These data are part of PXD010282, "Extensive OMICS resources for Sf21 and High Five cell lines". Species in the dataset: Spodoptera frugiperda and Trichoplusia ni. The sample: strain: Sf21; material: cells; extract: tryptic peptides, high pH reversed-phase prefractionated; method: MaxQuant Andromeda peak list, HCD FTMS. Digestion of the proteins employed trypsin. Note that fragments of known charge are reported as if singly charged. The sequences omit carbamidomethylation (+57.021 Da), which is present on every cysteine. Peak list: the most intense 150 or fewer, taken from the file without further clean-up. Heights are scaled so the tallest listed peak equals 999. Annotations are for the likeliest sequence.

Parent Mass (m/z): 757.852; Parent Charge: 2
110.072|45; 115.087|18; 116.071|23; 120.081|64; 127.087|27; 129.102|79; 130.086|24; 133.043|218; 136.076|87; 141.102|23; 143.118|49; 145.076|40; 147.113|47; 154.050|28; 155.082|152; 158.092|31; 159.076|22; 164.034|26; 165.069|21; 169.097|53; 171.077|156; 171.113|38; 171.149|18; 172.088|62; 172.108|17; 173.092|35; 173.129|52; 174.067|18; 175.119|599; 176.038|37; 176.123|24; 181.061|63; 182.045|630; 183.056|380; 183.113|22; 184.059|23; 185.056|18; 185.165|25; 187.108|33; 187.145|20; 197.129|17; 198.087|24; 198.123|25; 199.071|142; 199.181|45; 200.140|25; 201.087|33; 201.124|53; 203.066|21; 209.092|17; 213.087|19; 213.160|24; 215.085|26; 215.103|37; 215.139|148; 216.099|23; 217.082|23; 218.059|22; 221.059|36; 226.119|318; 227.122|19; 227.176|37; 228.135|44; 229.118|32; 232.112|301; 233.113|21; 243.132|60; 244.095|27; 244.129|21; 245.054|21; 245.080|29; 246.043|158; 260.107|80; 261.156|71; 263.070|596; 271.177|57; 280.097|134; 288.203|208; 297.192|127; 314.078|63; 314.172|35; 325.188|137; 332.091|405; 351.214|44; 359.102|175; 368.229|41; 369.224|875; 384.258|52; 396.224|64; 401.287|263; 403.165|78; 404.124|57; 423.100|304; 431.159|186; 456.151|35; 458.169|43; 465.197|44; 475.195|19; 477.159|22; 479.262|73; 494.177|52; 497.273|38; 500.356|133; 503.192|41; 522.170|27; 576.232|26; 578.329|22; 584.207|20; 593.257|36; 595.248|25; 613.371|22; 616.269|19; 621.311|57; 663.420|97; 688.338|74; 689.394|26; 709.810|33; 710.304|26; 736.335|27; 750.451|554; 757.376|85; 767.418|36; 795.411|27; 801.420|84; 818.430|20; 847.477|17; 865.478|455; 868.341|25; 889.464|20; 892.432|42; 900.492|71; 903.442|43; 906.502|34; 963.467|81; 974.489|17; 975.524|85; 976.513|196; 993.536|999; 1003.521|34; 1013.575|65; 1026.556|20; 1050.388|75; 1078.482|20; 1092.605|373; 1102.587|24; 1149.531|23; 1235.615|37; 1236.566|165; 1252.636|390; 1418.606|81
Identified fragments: [(993.54, "y(8)"), (175.12, "y(1)"), (263.07, "b(2)"), (750.45, "y(6)"), (865.48, "y(7)"), (1252.64, "y(10)"), (1092.61, "y(9)"), (423.10, "b(3)"), (232.11, "internal-CV-28"), (401.29, "y(3)"), (133.04, "imm C(cam)"), (288.20, "y(2)"), (976.51, "y(8)-17"), (359.10, "b(3)-64"), (199.07, "b(2)-64"), (500.36, "y(4)"), (663.42, "y(5)"), (136.08, "imm Y"), (975.52, "y(8)-18"), (260.11, "internal-CV"), (271.18, "y(2)-17"), (384.26, "y(3)-17"), (494.18, "a(4)"), (199.18, "internal-II-28"), (228.14, "internal-VQ"), (465.20, "internal-DSYV"), (458.17, "b(4)-64"), (503.19, "internal-CVQD"), (497.27, "y(8)^2"), (1235.62, "y(10)-17"), (227.18, "internal-II"), (158.09, "y(1)-17"), (522.17, "b(4)"), (244.10, "internal-QD"), (185.17, "internal-VI-28"), (200.14, "internal-VQ-28"), (213.16, "internal-VI"), (176.12, "y(1) isotope"), (216.10, "internal-QD-28"), (233.11, "internal-CV-28 isotope"), (203.07, "internal-DS"), (185.06, "internal-DS-18")]
Likeliest peptide: DM(+15.99)CVQDSYVIIR, 0.99
Modified residues: oxidation on M2
Molecular formula: C63H103N17O22S2
Theoretical neutral mass: 1513.6905 Da
Share of listed intensity explained: 48%
Observed mass: 1513.689 Da
Residues whose order the peaks leave open: D1-M2